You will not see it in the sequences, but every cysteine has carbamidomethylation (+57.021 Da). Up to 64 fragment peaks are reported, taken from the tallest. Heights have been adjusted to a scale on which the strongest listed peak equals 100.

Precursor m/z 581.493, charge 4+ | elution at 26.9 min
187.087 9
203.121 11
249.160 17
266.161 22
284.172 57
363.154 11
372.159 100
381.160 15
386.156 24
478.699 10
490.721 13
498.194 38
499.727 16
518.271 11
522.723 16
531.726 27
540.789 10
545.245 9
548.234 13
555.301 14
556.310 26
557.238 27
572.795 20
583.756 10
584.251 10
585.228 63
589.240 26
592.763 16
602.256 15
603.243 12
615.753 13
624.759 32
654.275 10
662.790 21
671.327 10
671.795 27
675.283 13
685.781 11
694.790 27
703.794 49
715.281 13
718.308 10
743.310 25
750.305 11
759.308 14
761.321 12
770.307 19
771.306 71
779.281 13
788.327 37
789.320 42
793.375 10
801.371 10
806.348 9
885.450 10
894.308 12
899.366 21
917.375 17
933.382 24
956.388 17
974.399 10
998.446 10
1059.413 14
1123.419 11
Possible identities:
#1 EDDRSWQGTADGGM(+15.99)MDRDHK | 90%
#2 EDDRSWQGTADGGMM(+15.99)DRDHK | 10%
Mods: oxidation on M14
Chemical formula: C91H139N31O37S2
Share of listed intensity explained: 58%
Cleavages seen: 10 of 19
Species: Homo sapiens
Neutral mass: 2321.943 Da
Order taken from the database: E1-S5, G12-M14, M15-D16, R17-D18, H19-K20
Annotated peaks for the leading candidate:
187.087 9 ?
203.121 11 ?
249.160 17 ?
266.161 22 y2-H2O
284.172 57 y2
363.154 11 ?
372.159 100 ?
381.160 15 ?
386.156 24 b6-H2O 2+
478.699 10 b8-H2O 2+
490.721 13 ?
498.194 38 b4-H2O
499.727 16 y9-CH4SO 2+
518.271 11 ?
522.723 16 y9-H2O 2+
531.726 27 y9 2+
540.789 10 ?
545.245 9 internal DRSW
548.234 13 ?
555.301 14 y4
556.310 26 ?
557.238 27 y10-CH4SO 2+
572.795 20 ?
583.756 10 ?
584.251 10 ?
585.228 63 b5-H2O
589.240 26 y10 2+
592.763 16 y11-CH4SO 2+
602.256 15 ?
603.243 12 b5
615.753 13 y11-H2O 2+
624.759 32 y11 2+
654.275 10 ?
662.790 21 ?
671.327 10 ?
671.795 27 y13-CH4SO 2+
675.283 13 y12 2+
685.781 11 ?
694.790 27 y13-H2O 2+
703.794 49 y13 2+
715.281 13 ?
718.308 10 ?
743.310 25 ?
750.305 11 ?
759.308 14 y14-NH3 2+
761.321 12 a6
770.307 19 ?
771.306 71 b6-H2O
779.281 13 ?
788.327 37 ?
789.320 42 b6
793.375 10 ?
801.371 10 y6
806.348 9 ?
885.450 10 ?
894.308 12 ?
899.366 21 b7-H2O
917.375 17 b7
933.382 24 ?
956.388 17 b8-H2O
974.399 10 b8
998.446 10 y9-CH4SO
1059.413 14 ?
1123.419 11 ?

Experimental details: The sample was sourced from Homo sapiens. Experimental condition: strain: U2OS; treatment: hydroxyurea; time: 24 h; extract: His10-SUMO-2 conjugate purification (denaturing). Cleaved with trypsin. For these spectra the fragmentation method was HCD.